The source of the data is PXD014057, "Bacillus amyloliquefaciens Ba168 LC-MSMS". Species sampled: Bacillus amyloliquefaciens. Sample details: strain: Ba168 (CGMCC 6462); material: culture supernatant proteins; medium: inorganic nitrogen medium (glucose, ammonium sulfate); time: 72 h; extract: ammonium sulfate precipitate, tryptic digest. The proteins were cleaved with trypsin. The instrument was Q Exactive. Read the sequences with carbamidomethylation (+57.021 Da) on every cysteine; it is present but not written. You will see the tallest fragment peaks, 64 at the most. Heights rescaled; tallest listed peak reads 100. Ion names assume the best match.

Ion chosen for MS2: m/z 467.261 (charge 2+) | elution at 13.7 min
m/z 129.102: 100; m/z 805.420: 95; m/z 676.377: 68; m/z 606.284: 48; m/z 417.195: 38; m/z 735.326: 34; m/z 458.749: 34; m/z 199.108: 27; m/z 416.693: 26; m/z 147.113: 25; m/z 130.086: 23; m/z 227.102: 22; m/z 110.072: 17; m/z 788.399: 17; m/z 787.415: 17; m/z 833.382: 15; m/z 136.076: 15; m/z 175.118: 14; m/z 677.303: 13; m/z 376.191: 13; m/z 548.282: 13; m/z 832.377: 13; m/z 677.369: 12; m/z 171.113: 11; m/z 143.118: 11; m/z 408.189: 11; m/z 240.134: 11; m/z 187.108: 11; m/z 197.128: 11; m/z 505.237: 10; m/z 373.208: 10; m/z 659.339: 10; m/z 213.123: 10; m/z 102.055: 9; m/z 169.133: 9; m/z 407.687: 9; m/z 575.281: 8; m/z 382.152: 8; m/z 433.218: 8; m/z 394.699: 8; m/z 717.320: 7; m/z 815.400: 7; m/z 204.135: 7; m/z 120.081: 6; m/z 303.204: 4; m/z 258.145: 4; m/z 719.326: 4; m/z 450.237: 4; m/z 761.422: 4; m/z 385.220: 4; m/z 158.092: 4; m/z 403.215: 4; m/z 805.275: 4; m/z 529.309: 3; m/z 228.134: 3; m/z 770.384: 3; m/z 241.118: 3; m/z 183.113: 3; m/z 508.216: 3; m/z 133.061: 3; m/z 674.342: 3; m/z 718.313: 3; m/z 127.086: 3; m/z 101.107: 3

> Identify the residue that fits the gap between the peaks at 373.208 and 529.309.
A gap of 156.101 fits arginine (R), residue mass 156.101.

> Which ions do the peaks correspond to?
y1-H2O = 129.102, y6 = 805.420, y5 = 676.377, prec-NH3 2+ = 458.749, y1 = 147.113, y1-NH3 = 130.086, y6-NH3 = 788.399, b6 = 787.415, b2-H2O = 240.134, y3 = 373.208, imm(E) = 102.055, EFR internal = 433.218, y6-NH3 2+ = 394.699, imm(F) = 120.081, b2 = 258.145, y6 2+ = 403.215, y4 = 529.309, b6-NH3 = 770.384, b2-NH3 = 241.118, a1 = 101.107

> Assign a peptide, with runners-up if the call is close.
KEFRPEK, probability 0.99

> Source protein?
Repressor (BKP66_02380, A0AAP7NAS1), residues 51 to 57; it is shared, with other genes numbering 1.

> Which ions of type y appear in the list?
y1, y3, y4, y5 and y6.

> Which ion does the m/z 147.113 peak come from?
The peak at m/z 147.113 belongs to y1, i.e. the last residue (K), charge 1+.